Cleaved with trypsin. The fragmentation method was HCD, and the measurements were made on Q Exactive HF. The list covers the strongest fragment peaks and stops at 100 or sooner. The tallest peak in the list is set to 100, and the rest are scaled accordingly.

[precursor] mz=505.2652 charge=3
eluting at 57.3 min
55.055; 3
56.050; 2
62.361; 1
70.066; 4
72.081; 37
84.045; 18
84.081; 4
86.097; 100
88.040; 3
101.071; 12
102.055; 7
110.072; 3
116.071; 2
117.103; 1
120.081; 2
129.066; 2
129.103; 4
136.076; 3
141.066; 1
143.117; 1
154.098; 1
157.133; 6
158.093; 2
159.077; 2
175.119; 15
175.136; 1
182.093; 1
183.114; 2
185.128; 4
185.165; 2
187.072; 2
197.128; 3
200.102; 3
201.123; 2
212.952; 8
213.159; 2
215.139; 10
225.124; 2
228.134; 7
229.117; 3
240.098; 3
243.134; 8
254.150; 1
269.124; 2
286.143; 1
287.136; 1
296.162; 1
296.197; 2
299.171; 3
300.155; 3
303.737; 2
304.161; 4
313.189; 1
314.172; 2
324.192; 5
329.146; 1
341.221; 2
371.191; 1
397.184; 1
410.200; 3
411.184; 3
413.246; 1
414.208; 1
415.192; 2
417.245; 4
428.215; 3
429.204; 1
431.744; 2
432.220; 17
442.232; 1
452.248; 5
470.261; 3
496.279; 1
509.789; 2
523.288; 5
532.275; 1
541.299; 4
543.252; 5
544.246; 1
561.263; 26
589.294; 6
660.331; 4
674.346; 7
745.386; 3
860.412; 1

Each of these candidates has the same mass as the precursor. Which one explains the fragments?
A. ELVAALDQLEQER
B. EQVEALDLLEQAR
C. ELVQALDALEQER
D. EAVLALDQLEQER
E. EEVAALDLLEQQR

C, that is, ELVQALDALEQER.

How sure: 0.99
Peak annotations: {"V immonium": 72.081, "E-H2O immonium": 84.045, "L/I immonium": 86.097, "D immonium": 88.040, "Q immonium": 101.071, "a1": 102.055, "internal AL-CO": 157.133, "y1-NH3": 158.093, "internal DA-CO": 159.077, "y1": 175.119, "internal AL": 185.128, "internal LV-CO": 185.165, "internal DA": 187.072, "internal QA": 200.102, "internal LD-CO": 201.123, "internal LV": 213.159, "a2": 215.139, "b2-H2O": 225.124, "internal VQ": 228.134, "internal LD": 229.117, "b2": 243.134, "y2-NH3": 287.136, "internal ALE-H2O": 296.162, "internal VQA": 299.171, "internal ALD": 300.155, "y2": 304.161, "internal QAL": 313.189, "internal ALE": 314.172, "b3-H2O": 324.192, "internal LVQ": 341.221, "internal LEQ": 371.191, "y3-H2O": 414.208, "y3-NH3": 415.192, "internal QALD": 428.215, "y3": 432.220, "internal ALEQ": 442.232, "b4-H2O": 452.248, "b4": 470.261, "b5-H2O": 523.288, "b5": 541.299, "y4-H2O": 543.252, "y4": 561.263, "y5": 674.346, "y6": 745.386, "y7": 860.412}
Further peaks fit a co-eluting peptide: KPDLSAHLVGLQVAGDLER/4 at m/z 505.28, with y3 417.245, y4 532.275, y5 589.294, y6 660.331